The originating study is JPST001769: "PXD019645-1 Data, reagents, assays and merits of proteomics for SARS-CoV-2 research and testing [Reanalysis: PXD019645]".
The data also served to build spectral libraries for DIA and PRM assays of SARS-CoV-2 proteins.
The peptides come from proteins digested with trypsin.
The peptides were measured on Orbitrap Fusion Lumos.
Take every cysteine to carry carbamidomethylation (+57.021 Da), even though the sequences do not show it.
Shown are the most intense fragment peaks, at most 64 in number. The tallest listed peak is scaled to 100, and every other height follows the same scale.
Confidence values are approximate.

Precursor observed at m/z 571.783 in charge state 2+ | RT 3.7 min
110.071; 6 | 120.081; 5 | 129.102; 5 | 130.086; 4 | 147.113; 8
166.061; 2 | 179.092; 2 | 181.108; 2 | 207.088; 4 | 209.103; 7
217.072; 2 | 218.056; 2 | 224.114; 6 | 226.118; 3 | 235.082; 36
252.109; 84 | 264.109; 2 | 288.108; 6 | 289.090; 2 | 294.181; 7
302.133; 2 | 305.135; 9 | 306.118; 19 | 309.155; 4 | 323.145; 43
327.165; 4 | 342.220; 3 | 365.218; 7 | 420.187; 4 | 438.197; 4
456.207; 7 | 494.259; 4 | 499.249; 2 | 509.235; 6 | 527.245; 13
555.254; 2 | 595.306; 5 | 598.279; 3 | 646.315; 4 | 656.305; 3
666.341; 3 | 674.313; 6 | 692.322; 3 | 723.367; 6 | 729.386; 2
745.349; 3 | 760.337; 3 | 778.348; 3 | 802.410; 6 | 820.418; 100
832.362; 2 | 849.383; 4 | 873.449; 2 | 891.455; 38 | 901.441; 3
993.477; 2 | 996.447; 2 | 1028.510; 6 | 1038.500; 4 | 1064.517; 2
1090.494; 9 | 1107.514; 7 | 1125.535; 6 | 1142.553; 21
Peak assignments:
110.071  Imm-H
120.081  Imm-F
129.102  y1-H2O
130.086  y1-NH3
147.113  y1
181.108  HA-CO internal
209.103  HA internal
224.114  a2
226.118  APG internal
235.082  b2-NH3
252.109  b2
294.181  y2
302.133  ATE internal
305.135  b3-H2O
306.118  b3-NH3
323.145  b3
327.165  PGAT internal
365.218  y3
456.207  PGATE internal
494.259  y4
527.245  PGATEA internal
595.306  y5
666.341  y6
723.367  y7
760.337  b8-H2O
778.348  b8
802.410  y8-H2O
820.418  y8
832.362  b9-NH3
849.383  b9
873.449  y9-H2O
891.455  y9
996.447  b10
1028.510  y10
1142.553  p
Suggested sequence: NHAPGATEAFK
Confidence: confident
Modifications: none
Formula: C50H75N15O16
Monoisotopic mass: 1141.5516 Da
Cleavages seen: 10 of 10
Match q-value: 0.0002
Observed mass: 1141.551 Da
Residues whose order the peaks leave open: none